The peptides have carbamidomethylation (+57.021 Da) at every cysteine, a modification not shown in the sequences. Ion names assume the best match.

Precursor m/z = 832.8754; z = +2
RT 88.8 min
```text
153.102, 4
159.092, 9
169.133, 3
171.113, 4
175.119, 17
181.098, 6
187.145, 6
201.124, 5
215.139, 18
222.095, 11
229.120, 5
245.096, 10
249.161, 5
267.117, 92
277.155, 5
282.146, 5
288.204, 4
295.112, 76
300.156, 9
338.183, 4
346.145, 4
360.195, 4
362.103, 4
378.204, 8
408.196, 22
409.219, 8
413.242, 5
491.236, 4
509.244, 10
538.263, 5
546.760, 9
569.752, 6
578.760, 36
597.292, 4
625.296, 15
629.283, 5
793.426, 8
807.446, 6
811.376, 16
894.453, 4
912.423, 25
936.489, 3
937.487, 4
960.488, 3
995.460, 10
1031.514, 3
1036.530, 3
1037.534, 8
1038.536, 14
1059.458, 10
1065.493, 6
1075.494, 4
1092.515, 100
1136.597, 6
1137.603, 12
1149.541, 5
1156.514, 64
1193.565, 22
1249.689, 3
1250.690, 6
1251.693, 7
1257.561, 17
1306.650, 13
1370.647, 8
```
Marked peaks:
- 175.12: y1
- 338.18: y2
- 409.22: y3
- 538.26: y4
- 625.30: y5
- 811.38: y6
- 912.42: y7
- 1059.46: y8
- 1156.51: y9
- 578.76: y9++
- 1257.56: y10
- 629.28: y10++
- 1370.65: y11
- 295.11: b2
- 408.20: b3
- 509.24: b4
- 995.46: y8-CH4SO
- 1092.52: y9-CH4SO
- 546.76: y9-CH4SO++
- 569.75: y9-H2O++
- 1193.57: y10-CH4SO
- 1306.65: y11-CH4SO
- 491.24: b4-H2O
- 267.12: a2
- 187.15: internal LT-CO
- 215.14: internal LT
- 245.10: internal PM[Oxidation]
- 249.16: internal YL-CO
- 277.16: internal YL
- 346.15: internal TPM[Oxidation]
- 360.20: internal YLT-H2O
- 378.20: internal YLT
- 159.09: Imm-W
Proposed sequence: MYLTPM[Oxidation]TWSEAYR
Match confidence: 0.99
Calculated mass: 1663.7375 Da; Error: -0.7 ppm; Bonds covered: 11 of 12; Source protein: Multi-binding protein (BmMBP, Q0KKW8); Location: 188-200; Precursor neutral mass: 1663.736 Da; Order taken from the database: M1-Y2

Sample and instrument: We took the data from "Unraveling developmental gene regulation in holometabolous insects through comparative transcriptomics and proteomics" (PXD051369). The sample was obtained from Bombyx mori. Sample conditions: material: whole animal; time: pupa, day 3 post-pupation; stage: pupa. Proteins were cut into peptides with trypsin. Acquisition details: instrument Orbitrap Exploris 480, fragmentation HCD.